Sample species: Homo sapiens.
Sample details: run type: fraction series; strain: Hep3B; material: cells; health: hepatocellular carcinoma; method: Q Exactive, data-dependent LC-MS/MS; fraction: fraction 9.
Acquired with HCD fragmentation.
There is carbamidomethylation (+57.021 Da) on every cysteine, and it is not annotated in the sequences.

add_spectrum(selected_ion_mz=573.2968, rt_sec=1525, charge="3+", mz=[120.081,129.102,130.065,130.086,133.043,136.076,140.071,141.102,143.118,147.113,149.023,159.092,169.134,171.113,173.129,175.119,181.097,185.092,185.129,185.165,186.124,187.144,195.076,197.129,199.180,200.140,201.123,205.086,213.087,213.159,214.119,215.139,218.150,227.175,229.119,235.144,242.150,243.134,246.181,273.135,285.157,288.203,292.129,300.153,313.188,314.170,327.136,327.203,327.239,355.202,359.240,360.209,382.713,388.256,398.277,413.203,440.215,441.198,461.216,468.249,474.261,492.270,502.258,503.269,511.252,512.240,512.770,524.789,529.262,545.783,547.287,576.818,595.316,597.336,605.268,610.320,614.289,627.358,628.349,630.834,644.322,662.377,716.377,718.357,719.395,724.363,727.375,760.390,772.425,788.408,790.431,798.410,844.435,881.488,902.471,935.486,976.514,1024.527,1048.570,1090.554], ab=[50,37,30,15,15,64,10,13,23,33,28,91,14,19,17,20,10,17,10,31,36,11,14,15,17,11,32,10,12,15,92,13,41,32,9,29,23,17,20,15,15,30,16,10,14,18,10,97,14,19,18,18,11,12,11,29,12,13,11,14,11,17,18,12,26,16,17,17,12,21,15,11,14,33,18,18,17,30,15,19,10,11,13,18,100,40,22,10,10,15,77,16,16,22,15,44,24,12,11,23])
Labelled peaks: y1-H2O = 129.102, y1-NH3 = 130.086, y1 = 147.113, imm. W = 159.092, y2-H2O = 200.140, y2-NH3 = 201.123, b2-NH3 = 213.087, y2 = 218.150, int(AVN) = 285.157, b4-H2O = 440.215, b4-NH3 = 441.198, y4 = 492.270, b5-H2O = 511.252, b5-NH3 = 512.240, b5 = 529.262, y10++ = 545.783, y11++ = 595.316, b6-H2O = 610.320, y12++ = 630.834, y6 = 662.377, y7 = 719.395, b7-H2O = 724.363, y8 = 790.431, y9 = 976.514, y10 = 1090.554
Best hit: QTDIAVNWAGGLHHAK (confidence 99%)
PTMs: none
Matched intensity: 32%
From protein: Histone deacetylase 1 (HDAC1, Q13547)
Position in protein: 128-143
Order not shown by the fragments: Q1-I4, G11-L12